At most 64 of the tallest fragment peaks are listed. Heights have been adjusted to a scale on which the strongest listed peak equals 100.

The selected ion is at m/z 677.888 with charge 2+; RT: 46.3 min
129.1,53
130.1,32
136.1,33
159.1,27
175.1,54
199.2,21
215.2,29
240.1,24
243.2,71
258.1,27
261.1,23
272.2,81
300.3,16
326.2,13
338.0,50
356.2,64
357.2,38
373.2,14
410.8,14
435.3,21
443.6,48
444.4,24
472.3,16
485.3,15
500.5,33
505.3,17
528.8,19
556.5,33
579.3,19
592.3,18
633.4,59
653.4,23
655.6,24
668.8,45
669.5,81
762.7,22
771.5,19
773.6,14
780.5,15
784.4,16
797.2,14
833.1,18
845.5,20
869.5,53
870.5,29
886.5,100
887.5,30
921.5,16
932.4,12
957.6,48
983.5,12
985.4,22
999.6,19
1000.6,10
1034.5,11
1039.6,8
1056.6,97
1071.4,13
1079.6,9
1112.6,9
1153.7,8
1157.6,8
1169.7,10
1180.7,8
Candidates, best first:
  ELLLPDTERIR	firm, 98%
Mods: none; Backbone bonds with an ion: 5 of 10; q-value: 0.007; Protein: Importin-4 (IPO4, Q8TEX9); Location: 12-22; Precursor neutral mass: 1353.761 Da
Matched peaks:
129.1,53 unknown
130.1,32 unknown
136.1,33 unknown
159.1,27 unknown
175.1,54 y(1)
199.2,21 unknown
215.2,29 a(2)
240.1,24 unknown
243.2,71 b(2)
258.1,27 unknown
261.1,23 unknown
272.2,81 unknown
300.3,16 unknown
326.2,13 unknown
338.0,50 y(5)++
356.2,64 b(3)
357.2,38 unknown
373.2,14 unknown
410.8,14 unknown
435.3,21 unknown
443.6,48 y(7)++
444.4,24 unknown
472.3,16 unknown
485.3,15 unknown
500.5,33 y(8)++
505.3,17 unknown
528.8,19 unknown
556.5,33 unknown
579.3,19 unknown
592.3,18 unknown
633.4,59 unknown
653.4,23 unknown
655.6,24 unknown
668.8,45 precursor-H2O++
669.5,81 unknown
762.7,22 unknown
771.5,19 y(6)-H2O
773.6,14 unknown
780.5,15 unknown
784.4,16 unknown
797.2,14 unknown
833.1,18 unknown
845.5,20 unknown
869.5,53 unknown
870.5,29 unknown
886.5,100 y(7)
887.5,30 y(7) iso1
921.5,16 unknown
932.4,12 unknown
957.6,48 unknown
983.5,12 unknown
985.4,22 unknown
999.6,19 y(8)
1000.6,10 y(8) iso1
1034.5,11 unknown
1039.6,8 a(9)
1056.6,97 unknown
1071.4,13 unknown
1079.6,9 unknown
1112.6,9 y(9)
1153.7,8 unknown
1157.6,8 unknown
1169.7,10 unknown
1180.7,8 b(10)

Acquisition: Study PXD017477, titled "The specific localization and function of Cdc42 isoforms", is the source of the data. Derived from Homo sapiens. Sample conditions: strain: HEK; material: cell lysate; extract: GFP-Trap immunoprecipitation, on-bead trypsin/LysC digest; time: 2 days after transfection. For digestion, trypsin was used. These are HCD spectra acquired on Orbitrap Fusion. The fragment scans are low resolution (about ±0.5 m/z).